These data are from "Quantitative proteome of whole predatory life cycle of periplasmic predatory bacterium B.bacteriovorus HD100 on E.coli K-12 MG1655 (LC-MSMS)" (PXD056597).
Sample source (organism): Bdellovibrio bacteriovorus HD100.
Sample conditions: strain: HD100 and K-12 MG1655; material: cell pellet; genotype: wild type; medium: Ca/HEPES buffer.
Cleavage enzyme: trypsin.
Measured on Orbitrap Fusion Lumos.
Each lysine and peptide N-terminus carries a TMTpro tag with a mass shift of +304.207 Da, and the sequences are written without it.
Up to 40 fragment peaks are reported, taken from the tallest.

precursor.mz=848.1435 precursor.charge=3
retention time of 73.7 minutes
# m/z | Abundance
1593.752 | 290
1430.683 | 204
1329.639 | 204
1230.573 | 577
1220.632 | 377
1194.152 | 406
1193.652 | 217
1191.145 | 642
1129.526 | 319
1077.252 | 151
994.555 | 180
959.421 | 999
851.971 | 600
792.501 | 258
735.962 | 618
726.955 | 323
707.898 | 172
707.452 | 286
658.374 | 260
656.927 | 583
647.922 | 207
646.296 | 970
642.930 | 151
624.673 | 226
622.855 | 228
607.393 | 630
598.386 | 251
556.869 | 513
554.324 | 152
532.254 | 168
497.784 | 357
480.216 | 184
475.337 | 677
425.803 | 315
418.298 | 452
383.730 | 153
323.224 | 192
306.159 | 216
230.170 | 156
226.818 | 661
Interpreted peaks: 959.421: y8; 646.296: y5; 475.337: b3 2+; 607.393: b5 2+; 735.962: b8 2+; 656.927: b6 2+; 1230.573: y11; 556.869: b4 2+; 726.955: b8-H2O 2+; 1129.526: y10; 425.803: b2 2+; 1593.752: y14; 707.452: b7 2+; 792.501: b9 2+; 598.386: b5-H2O 2+; 306.159: y2; 647.922: b6-H2O 2+; 1430.683: y13; 1329.639: y12; 480.216: y8 2+; 532.254: y4
Top hit: KLVYTVTGLPTDNPEMR [98%]
Calculated mass: 2541.4122 Da | Error: -1.4 ppm | Intensity explained: 61% | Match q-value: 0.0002 | From protein: EcxA zinc-binding domain-containing protein (Bd3137, Q6MIL8) | Position in protein: 669-685